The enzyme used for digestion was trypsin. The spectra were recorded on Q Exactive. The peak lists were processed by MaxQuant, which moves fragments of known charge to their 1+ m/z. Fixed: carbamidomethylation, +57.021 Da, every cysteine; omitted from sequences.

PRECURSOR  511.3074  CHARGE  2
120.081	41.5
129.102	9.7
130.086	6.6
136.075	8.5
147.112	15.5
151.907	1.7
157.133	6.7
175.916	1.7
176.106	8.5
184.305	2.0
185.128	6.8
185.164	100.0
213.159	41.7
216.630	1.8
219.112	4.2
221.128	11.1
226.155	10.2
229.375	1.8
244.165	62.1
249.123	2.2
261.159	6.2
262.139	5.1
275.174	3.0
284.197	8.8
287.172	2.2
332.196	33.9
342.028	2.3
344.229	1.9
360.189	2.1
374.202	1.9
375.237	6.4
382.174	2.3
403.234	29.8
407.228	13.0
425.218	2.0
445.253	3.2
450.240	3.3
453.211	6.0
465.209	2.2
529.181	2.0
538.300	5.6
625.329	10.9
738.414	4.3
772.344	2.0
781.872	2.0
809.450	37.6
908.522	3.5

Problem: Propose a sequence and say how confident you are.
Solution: IVAIFAYPK (secure)

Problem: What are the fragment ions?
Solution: [(147.112, "y1"), (244.165, "y2"), (407.228, "y3"), (625.329, "y5"), (738.414, "y6"), (809.450, "y7"), (908.522, "y8"), (213.159, "b2"), (284.197, "b3"), (129.102, "y1-H2O"), (130.086, "y1-NH3"), (226.155, "y2-H2O"), (185.164, "a2"), (157.133, "int(AI-CO)"), (185.128, "int(AI)"), (219.112, "int(FA)"), (261.159, "int(IF)"), (332.196, "int(AIF)"), (382.174, "int(FAY)"), (403.234, "int(AIFA)"), (120.081, "immonium F"), (136.075, "immonium Y")]

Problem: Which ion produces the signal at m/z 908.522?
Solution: The ion y8 gives the peak at m/z 908.522; it corresponds to the last 8 residues (VAIFAYPK), charge 1+.

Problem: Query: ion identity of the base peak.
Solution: m/z 185.164 is a2: the first 2 residues (IV), charge 1+, minus CO.

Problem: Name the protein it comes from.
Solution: thioredoxin-dependent peroxiredoxin (DASC09_010640, A0AAV5QGE9, Saccharomycopsis crataegensis), residues 82 to 90.